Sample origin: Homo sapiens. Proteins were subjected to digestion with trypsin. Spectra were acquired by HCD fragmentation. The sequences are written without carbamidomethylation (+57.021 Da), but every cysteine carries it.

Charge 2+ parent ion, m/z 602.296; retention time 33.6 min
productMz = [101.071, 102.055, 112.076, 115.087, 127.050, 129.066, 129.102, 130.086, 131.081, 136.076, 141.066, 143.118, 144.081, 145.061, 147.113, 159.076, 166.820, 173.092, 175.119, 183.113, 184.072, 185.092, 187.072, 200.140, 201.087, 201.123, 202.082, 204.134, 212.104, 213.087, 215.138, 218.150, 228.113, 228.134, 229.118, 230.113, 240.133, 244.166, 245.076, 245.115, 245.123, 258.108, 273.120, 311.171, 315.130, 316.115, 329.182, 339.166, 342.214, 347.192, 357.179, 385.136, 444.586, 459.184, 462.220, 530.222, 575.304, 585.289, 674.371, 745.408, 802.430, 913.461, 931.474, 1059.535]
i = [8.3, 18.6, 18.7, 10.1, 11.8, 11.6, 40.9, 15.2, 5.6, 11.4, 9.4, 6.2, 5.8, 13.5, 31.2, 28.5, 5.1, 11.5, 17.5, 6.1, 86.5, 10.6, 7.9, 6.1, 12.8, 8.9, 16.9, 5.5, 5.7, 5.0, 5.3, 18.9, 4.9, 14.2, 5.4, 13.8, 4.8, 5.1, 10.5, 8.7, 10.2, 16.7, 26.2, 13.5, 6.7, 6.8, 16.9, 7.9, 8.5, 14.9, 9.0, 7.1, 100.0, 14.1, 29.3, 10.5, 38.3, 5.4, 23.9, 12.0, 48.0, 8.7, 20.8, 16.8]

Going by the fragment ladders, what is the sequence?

Given a precursor m/z of 602.296 and a charge of 2+, the neutral mass equals 1202.577 Da.

With water plus a proton (19.018) as the starting point, the y ladder from the C-terminus reads:
y1 147.113: +128.095 = K
y2 218.150: +71.037 = A
y3 347.192: +129.042 = E
y4 462.220: +115.028 = D
y5 575.304: +113.084 = L/I
y6 674.371: +99.067 = V
y7 745.408: +71.037 = A
y8 802.430: +57.022 = G
y9 931.474: +129.044 = E
y(n) 1059.535: +128.061 = tentatively Q, or A + G, order unknown
Remaining mass between the last y ion and MH+: 144.05 = tentatively G + S, order unknown

We read the b series from the N-terminus, starting from a proton (1.007):
b(n) 145.061: +144.054 = tentatively G + S, order unknown
b(n) 202.082: +57.021 = G
b(n) 273.120: +71.038 = A
b(n) 459.184: +186.064 = tentatively W, or A + D, or E + G, order unknown
b(n) 530.222: +71.038 = A

The steps fix {144.054}GAEGAVLDEAK, where a mass stands for residues that they leave open. Any L could be I.

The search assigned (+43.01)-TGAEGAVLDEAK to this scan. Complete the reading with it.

- (+43.01)-T: calculated 144.053, observed 144.054
Total: 1202.578 Da calculated, 1202.577 Da from the precursor.

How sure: firm, 99%
Annotated peaks:
int. GA-CO 101.071
imm E 102.055
int. GA 129.066
y1-H2O 129.102
y1-NH3 130.086
b1 145.061
y1 147.113
int. EG-CO 159.076
int. AE-CO 173.092
b2-H2O 184.072
int. EG 187.072
y2-H2O 200.140
int. AE 201.087
y2-NH3 201.123
b2 202.082
y2 218.150
int. GAV 228.134
int. LD 229.118
int. DE 245.076
a3 245.123
int. GAE 258.108
b3 273.120
int. GAEG 315.130
int. DEA 316.115
y3-H2O 329.182
y3 347.192
int. EGAV 357.179
b5 459.184
y4 462.220
b6 530.222
y5 575.304
y6 674.371
y7 745.408
y8 802.430
y9-H2O 913.461
y9 931.474
y11 1059.535